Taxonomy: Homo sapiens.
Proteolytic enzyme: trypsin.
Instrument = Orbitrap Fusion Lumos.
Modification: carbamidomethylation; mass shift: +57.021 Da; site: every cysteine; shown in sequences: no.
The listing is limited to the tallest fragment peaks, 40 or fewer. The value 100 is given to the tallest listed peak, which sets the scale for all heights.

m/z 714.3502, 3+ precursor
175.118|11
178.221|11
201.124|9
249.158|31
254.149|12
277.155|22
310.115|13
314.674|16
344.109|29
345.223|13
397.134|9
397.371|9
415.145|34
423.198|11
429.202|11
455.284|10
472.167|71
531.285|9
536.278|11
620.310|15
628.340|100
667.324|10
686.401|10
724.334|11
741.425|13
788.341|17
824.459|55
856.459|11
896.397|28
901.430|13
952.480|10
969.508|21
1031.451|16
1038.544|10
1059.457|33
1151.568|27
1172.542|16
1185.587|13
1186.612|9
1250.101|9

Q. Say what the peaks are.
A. [(175.12, "y1 +R"), (345.22, "y3 +VA"), (531.29, "y5 +AD"), (628.34, "y6 +P"), (314.67, "y6^2"), (741.43, "y7 +L"), (969.51, "y9 +NN"), (310.12, "b3 +DGH"), (423.20, "b4 +L"), (536.28, "b5 +L"), (667.32, "b6 +M"), (896.40, "b9 +DGG"), (1059.46, "b10 +Y"), (1172.54, "b11 +I"), (952.48, "y9-NH3")]

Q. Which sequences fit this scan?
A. DGHLLMDGGYINNLPADVAR [0.99]